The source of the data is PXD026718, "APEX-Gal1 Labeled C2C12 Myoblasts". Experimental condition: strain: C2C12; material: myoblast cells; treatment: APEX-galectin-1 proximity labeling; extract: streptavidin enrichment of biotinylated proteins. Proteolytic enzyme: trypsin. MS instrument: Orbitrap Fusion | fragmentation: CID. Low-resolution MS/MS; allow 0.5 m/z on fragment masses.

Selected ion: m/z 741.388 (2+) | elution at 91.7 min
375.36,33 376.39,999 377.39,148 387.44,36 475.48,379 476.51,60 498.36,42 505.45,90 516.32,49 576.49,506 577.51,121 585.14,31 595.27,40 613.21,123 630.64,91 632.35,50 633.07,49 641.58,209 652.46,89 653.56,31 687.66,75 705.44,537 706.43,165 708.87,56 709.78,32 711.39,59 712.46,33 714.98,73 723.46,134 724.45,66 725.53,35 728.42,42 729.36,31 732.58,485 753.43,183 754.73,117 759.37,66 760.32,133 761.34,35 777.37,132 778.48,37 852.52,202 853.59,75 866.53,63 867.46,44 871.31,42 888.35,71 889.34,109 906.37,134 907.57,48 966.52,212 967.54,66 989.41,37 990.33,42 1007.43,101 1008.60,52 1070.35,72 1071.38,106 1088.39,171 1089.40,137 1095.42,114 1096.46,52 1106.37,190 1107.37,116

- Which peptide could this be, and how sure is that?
  SLGEENFETVK[TMT6plex] [99%]

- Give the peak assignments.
  376.39 y(1); 475.48 y(2); 576.49 y(3); 705.44 y(4); 852.52 y(5); 966.52 y(6); 1095.42 y(7); 641.58 y(9)²⁺; 516.32 b(5); 777.37 b(7); 906.37 b(8); 1007.43 b(9); 1106.37 b(10); 498.36 b(5)-H2O; 759.37 b(7)-H2O; 760.32 b(7)-NH3; 888.35 b(8)-H2O; 889.34 b(8)-NH3; 989.41 b(9)-H2O; 990.33 b(9)-NH3; 1088.39 b(10)-H2O; 613.21 b(6)-NH3 or y(8)²⁺; 732.58 precursor-H2O²⁺; 377.39 y(1) isotope; 476.51 y(2) isotope; 577.51 y(3) isotope; 706.43 y(4) isotope; 761.34 b(7)-NH3 isotope; 778.48 b(7) isotope; 853.59 y(5) isotope; 967.54 y(6) isotope; 1008.60 b(9) isotope; 1089.40 b(10)-H2O isotope; 1096.46 y(7) isotope; 1107.37 b(10) isotope